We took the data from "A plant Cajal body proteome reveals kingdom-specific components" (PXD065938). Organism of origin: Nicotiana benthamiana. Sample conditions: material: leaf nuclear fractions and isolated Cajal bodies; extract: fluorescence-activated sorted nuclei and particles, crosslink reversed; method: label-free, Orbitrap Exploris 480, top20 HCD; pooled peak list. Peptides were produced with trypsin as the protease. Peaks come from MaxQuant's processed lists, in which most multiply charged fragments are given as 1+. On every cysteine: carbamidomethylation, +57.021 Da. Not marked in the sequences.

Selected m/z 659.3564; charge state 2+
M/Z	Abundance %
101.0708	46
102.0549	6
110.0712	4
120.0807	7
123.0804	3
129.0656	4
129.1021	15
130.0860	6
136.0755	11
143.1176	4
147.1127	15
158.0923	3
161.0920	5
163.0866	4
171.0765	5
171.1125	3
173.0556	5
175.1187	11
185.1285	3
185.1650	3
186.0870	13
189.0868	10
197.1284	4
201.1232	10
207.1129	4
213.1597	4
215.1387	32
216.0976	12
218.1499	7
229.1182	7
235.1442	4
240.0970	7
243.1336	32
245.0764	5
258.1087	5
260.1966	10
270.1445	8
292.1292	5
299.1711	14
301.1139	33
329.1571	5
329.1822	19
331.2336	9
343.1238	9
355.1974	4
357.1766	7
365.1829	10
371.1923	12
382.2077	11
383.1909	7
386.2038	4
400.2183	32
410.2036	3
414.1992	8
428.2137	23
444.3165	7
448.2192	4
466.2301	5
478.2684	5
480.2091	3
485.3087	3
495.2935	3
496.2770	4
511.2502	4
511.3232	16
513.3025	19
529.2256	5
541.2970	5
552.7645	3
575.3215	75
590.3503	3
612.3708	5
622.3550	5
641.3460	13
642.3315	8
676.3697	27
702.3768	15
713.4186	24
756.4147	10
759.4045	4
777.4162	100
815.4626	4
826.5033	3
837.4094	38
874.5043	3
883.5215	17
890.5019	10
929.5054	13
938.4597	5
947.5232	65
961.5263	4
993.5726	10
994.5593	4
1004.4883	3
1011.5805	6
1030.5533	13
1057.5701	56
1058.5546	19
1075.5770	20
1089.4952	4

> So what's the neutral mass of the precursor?
A neutral mass of 1316.698 Da follows from (m/z − 1.00728) × 2.

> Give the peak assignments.
147.1127 -> y1 +K | 218.1499 -> y2 +A | 365.1829 -> y3 +M[Oxidation] | 478.2684 -> y4 +L | 575.3215 -> y5 +P | 676.3697 -> y6 +T | 777.4162 -> y7 +T | 890.5019 -> y8 +I | 947.5232 -> y9 +G | 1075.5770 -> y10 +Q | 243.1336 -> b2 +LE | 371.1923 -> b3 +Q | 428.2137 -> b4 +G | 541.2970 -> b5 +I | 129.1021 -> y1-18 | 130.0860 -> y1-17 | 201.1232 -> y2-17 | 511.3232 -> y5-64 | 612.3708 -> y6-64 | 713.4186 -> y7-64 | 759.4045 -> y7-18 | 826.5033 -> y8-64 | 883.5215 -> y9-64 | 929.5054 -> y9-18 | 1011.5805 -> y10-64 | 1057.5701 -> y10-18 | 1058.5546 -> y10-17 | 410.2036 -> b4-18 | 215.1387 -> a2 | 400.2183 -> a4 | 513.3025 -> a5 | 143.1176 -> int GI-28 | 158.0923 -> int QG-28 | 171.1125 -> int GI | 186.0870 -> int QG | 240.0970 -> int EQ-18 | 258.1087 -> int EQ | 299.1711 -> int QGI | 101.0708 -> Q immonium | 102.0549 -> E immonium

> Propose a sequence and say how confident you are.
1. LEQGITTPLM[Oxidation]AK (near certain)

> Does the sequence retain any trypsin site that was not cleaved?
No, none.